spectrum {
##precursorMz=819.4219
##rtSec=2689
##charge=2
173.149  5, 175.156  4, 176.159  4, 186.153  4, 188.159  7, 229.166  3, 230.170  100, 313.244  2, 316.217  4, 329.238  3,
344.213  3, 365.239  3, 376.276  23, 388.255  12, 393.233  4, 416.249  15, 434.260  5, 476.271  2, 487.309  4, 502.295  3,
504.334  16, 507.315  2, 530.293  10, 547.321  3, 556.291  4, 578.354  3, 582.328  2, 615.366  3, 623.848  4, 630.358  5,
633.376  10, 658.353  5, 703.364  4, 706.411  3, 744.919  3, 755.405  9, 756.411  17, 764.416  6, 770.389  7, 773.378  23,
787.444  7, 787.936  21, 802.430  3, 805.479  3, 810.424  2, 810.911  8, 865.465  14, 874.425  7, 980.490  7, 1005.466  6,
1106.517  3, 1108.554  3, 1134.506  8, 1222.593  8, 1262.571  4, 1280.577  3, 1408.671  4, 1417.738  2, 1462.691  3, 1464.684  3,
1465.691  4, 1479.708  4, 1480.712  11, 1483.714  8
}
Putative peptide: [TMT6plex]-WNQDTMEQK[TMT6plex]
Reliability: 0.99
Modifications: a TMT 6/10/11-plex tag on the N-terminus and a TMT 6/10/11-plex tag on K9
Calculated mass: 1636.8285 Da
Backbone bonds with an ion: 8 of 8
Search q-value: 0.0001
Precursor neutral mass: 1636.829 Da
Order not fixed by the main ion series: none
Matched peaks:
- 230.170: tag ion
- 773.378: b4
- 376.276: y1
- 504.334: y2
- 416.249: b1
- 865.465: y5
- 388.255: a1
- 530.293: b2
- 633.376: y3
- 1134.506: b7
- 810.911: parent-NH3++
- 1222.593: y8
- 874.425: b5
- 980.490: y6
- 764.416: y4
- 1005.466: b6
- 630.358: a3
- 658.353: b3
- 1262.571: b8
- 487.309: y2-NH3
- 502.295: a2
- 1108.554: y7
- 1106.517: a7
- 615.366: y3-H2O
- 810.424: parent-H2O++

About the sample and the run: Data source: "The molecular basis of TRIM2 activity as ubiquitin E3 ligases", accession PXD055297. The study covers Homo sapiens and Mus musculus. The sample: method: TMT isobaric labelling, high pH reversed-phase fractionation, nanoLC-MS/MS DDA; fraction: fraction 11. The sample was digested using trypsin. Precursors were fragmented using HCD.